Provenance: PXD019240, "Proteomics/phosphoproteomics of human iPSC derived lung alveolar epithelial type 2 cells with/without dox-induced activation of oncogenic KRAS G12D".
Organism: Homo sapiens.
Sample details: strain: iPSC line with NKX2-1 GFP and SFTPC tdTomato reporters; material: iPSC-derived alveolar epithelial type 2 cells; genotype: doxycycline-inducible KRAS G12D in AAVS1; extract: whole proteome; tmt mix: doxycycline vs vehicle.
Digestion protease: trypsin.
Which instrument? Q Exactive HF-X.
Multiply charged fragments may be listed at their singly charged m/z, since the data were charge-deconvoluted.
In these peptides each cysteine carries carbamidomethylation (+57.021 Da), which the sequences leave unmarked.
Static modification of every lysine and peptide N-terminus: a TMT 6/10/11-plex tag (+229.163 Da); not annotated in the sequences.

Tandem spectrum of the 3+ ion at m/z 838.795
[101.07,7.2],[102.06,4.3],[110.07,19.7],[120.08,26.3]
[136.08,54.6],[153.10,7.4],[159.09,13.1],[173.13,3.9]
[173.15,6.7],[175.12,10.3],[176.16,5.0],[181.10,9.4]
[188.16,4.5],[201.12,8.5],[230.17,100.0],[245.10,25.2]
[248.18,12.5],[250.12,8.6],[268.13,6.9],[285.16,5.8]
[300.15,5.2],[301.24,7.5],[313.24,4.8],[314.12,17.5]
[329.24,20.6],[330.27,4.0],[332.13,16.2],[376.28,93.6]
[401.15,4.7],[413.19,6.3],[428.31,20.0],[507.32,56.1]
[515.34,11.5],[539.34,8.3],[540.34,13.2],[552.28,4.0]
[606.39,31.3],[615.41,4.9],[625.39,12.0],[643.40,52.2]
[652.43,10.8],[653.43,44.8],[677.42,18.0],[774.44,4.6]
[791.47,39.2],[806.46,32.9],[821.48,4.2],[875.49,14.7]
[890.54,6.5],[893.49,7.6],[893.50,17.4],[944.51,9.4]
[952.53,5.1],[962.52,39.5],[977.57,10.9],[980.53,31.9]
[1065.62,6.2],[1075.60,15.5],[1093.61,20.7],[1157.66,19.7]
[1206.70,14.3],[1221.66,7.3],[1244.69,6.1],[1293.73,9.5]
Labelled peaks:
Imm-Q 101.07
Imm-Y 136.08
internal-SL-CO 173.13
internal-SL 201.12
whole tag 230.17
internal-PM[Oxidation] 245.10
internal-VNA 285.16
a1 301.24
internal-SPM[Oxidation]-H2O 314.12
b1 329.24
internal-SPM[Oxidation] 332.13
y1 376.28
b2 428.31
y2 507.32
b3 515.34
y3 606.39
a4 615.41
b4-H2O 625.39
b4 643.40
y4 677.42
y5-NH3 774.44
y5 791.47
b5 806.46
b6-H2O 875.49
y6 890.54
b6 893.50
a7 952.53
b7-H2O 962.52
y7 977.57
b7 980.53
a8 1065.62
b8-H2O 1075.60
b8 1093.61
y9-CH4SO 1157.66
b9 1206.70
y9 1221.66
y10-CH4SO 1244.69
b10 1293.73
Best candidate: VVSQYSSLLSPM[Oxidation]SVNAVMK
Probability correct: 99%
Theoretical neutral mass: 2513.3639 Da | Matched intensity: 77% | Bond coverage: 17 of 18 | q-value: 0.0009 | Protein: T-complex protein 1 subunit delta (CCT4, P50991) | Protein positions: 175-193 | Organism: Homo sapiens | Neutral mass: 2513.363 Da